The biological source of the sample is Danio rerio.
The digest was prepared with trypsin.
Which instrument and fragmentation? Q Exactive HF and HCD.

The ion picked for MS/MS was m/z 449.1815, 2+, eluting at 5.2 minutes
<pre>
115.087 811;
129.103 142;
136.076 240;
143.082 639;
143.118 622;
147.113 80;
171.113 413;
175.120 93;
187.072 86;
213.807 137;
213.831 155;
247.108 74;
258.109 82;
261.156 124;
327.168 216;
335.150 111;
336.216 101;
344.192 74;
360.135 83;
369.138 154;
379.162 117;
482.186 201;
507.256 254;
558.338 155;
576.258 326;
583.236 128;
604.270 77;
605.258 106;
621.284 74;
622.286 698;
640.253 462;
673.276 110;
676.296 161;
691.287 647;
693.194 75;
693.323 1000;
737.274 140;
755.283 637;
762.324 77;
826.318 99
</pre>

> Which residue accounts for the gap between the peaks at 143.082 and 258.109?
The distance between the peaks is 115.027, which fits the residue mass of aspartate (D), 115.027.

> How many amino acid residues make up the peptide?
Residue count: 8.

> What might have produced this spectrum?
AADGTM(ox)C(cam)R
Assignment confidence: confident, 99%

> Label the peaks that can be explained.
115.087 (a2), 691.287 (y6-CH4SO), 143.082 (b2), 755.283 (y6), 640.253 (y5), 576.258 (y5-CH4SO), 482.186 (y3), 369.138 (y6-H2O++), 737.274 (y6-H2O), 583.236 (y4), 335.150 (y2), 826.318 (y7), 175.120 (y1), 258.109 (b3), 762.324 (y7-CH4SO)